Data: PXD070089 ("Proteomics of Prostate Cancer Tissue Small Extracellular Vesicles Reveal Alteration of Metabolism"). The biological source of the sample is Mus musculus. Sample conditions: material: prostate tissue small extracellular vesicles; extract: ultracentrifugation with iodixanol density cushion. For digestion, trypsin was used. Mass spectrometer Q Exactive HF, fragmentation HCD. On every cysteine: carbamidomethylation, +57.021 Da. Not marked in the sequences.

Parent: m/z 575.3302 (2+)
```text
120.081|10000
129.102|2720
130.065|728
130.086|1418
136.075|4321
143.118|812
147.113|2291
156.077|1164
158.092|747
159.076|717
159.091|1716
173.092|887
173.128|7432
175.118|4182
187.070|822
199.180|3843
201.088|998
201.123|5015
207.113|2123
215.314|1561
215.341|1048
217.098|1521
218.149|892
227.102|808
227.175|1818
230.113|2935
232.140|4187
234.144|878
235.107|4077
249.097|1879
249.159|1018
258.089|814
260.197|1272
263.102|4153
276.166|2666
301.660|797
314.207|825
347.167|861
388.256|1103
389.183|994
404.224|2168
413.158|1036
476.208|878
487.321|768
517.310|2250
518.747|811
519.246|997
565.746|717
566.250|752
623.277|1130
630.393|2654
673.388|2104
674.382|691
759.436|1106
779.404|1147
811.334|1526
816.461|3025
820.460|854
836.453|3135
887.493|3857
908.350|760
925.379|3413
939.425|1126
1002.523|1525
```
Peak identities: 129.102 y(1)-H2O | 130.086 y(1)-NH3 | 136.075 immonium Y | 147.113 y(1) | 173.128 a(2) | 201.123 b(2) | 218.149 y(2) | 314.207 b(3) | 388.256 y(4) | 487.321 y(5) | 673.388 y(7) | 836.453 y(8)
ID: SLIYGEVGLAK
How sure: confident, 99%
Mods: none | Formula: C53H88N12O16 | Error: +1.5 ppm | Cleavages seen: 7 of 10 | From protein: Mucin-2 (Fcgbpl1, E9PVG8) | Species: Mus musculus | Peptide ends: one end was not made by the enzyme